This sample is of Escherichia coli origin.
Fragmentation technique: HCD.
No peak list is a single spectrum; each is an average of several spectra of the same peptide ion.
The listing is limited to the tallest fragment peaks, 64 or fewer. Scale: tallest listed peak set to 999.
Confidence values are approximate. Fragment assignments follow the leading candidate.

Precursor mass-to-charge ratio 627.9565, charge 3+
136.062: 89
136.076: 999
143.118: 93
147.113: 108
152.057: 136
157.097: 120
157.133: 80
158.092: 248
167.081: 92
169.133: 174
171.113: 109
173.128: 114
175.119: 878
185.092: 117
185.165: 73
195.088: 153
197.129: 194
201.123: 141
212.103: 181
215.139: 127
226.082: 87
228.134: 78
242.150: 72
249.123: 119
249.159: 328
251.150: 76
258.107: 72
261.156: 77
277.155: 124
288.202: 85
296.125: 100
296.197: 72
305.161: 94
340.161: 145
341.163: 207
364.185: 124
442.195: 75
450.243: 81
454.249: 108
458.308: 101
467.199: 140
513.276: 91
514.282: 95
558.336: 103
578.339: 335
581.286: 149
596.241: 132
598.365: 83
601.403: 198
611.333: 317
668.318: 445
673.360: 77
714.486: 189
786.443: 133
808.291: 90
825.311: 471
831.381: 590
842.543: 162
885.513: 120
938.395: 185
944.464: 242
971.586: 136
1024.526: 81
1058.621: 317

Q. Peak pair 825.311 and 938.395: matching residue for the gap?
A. The separation is 113.084, consistent with leucine or isoleucine (L/I) at residue mass 113.084.

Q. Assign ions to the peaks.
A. 175.119 = y1 +R, 450.243 = y3 +QF, 581.286 = y4 +M, 668.318 = y5 +S, 831.381 = y6 +Y, 944.464 = y7 +L, 195.088 = b2 +HG, 467.199 = b5 +TGN, 596.241 = b6 +E, 825.311 = b8 +ND, 938.395 = b9 +L, 158.092 = y1-NH3, 305.161 = y2-NH3, 808.291 = b8-NH3, 249.159 = internal LY-CO, 277.155 = internal LY, 364.185 = internal LYS, 136.076 = immonium Y

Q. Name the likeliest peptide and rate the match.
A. HGTGNENDLLYSMQFR
How sure: 99%

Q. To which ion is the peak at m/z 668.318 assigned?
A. m/z 668.318: y5, the last 5 residues (SMQFR), charge 1+.